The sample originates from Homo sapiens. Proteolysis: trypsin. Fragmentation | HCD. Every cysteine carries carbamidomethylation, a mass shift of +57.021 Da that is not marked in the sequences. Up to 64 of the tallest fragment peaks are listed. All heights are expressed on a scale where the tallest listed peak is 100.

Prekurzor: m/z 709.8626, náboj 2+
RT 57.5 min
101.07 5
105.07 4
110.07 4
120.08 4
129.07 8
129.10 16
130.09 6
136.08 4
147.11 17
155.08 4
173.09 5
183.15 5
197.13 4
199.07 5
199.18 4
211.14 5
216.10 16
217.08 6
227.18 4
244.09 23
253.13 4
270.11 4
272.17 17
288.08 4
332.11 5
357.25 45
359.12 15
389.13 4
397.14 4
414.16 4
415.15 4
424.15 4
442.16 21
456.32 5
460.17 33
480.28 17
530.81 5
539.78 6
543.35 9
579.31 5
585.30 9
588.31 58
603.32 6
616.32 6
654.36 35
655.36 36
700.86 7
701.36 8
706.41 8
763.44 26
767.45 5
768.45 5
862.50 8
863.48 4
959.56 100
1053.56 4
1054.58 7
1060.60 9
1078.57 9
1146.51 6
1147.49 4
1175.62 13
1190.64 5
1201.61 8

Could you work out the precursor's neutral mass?
It is 1417.711 Da, since (m/z − 1.00728) × 2 gives that value.

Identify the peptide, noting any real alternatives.
AGDDTPVGYSVPIK 0.99

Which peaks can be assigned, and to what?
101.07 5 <a2>
105.07 4 <unassigned>
110.07 4 <unassigned>
120.08 4 <unassigned>
129.07 8 <b2>
129.10 16 <y1-H2O>
130.09 6 <y1-NH3>
136.08 4 <immonium Y>
147.11 17 <y1>
155.08 4 <unassigned>
173.09 5 <unassigned>
183.15 5 <internal PI-CO>
197.13 4 <internal PV>
199.07 5 <internal DT-H2O>
199.18 4 <unassigned>
211.14 5 <internal PI>
216.10 16 <a3>
217.08 6 <internal DT>
227.18 4 <unassigned>
244.09 23 <b3>
253.13 4 <unassigned>
270.11 4 <unassigned>
272.17 17 <unassigned>
288.08 4 <internal GDD>
332.11 5 <internal DDT>
357.25 45 <y3>
359.12 15 <b4>
389.13 4 <internal GDDT>
397.14 4 <unassigned>
414.16 4 <unassigned>
415.15 4 <unassigned>
424.15 4 <unassigned>
442.16 21 <b5-H2O>
456.32 5 <y4>
460.17 33 <b5>
480.28 17 <y9++>
530.81 5 <unassigned>
539.78 6 <unassigned>
543.35 9 <y5>
579.31 5 <y11-H2O++>
585.30 9 <unassigned>
588.31 58 <unassigned>
603.32 6 <unassigned>
616.32 6 <unassigned>
654.36 35 <unassigned>
655.36 36 <unassigned>
700.86 7 <parent-H2O++>
701.36 8 <parent-H2O++ isotope>
706.41 8 <y6>
763.44 26 <y7>
767.45 5 <unassigned>
768.45 5 <unassigned>
862.50 8 <y8>
863.48 4 <unassigned>
959.56 100 <y9>
1053.56 4 <unassigned>
1054.58 7 <unassigned>
1060.60 9 <y10>
1078.57 9 <unassigned>
1146.51 6 <unassigned>
1147.49 4 <unassigned>
1175.62 13 <y11>
1190.64 5 <unassigned>
1201.61 8 <unassigned>

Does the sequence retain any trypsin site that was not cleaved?
Zero.